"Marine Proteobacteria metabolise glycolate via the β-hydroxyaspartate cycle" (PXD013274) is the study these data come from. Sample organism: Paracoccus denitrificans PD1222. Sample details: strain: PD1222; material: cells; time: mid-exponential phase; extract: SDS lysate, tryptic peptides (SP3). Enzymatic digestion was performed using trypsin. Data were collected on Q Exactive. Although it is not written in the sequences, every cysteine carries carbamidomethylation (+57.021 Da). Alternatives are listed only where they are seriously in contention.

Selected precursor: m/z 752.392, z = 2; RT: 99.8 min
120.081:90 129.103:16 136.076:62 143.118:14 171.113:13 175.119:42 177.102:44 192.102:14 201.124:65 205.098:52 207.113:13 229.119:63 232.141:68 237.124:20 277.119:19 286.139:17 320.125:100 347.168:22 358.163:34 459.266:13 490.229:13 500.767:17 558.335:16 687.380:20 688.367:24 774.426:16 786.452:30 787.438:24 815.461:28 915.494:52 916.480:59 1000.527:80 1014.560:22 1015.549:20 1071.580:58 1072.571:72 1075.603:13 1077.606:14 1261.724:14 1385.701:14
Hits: {"GFDLGVEVEVLNGR": "secure, 99%"}
Modifications: none | Calculated mass: 1502.7729 Da | Backbone bonds with an ion: 11 of 13 | From protein: TonB-dependent receptor (Pden_1368, A1B1S5) | Position in protein: 441-454 | Species: Paracoccus denitrificans | Measured neutral mass: 1502.769 Da | Order not fixed by the main ion series: G1-F2, L11-N12
Ions assigned:
* 120.08 = imm(F)
* 143.12 = internal LG-CO
* 171.11 = internal LG
* 175.12 = y1+
* 177.10 = a2+
* 201.12 = internal DL-CO
* 205.10 = b2+
* 229.12 = internal DL
* 232.14 = y2+
* 286.14 = internal DLG
* 320.13 = b3+
* 358.16 = internal EVE
* 459.27 = y4+
* 490.23 = b5+
* 558.34 = y5+
* 687.38 = y6+
* 786.45 = y7+
* 915.49 = y8+
* 1014.56 = y9+
* 1071.58 = y10+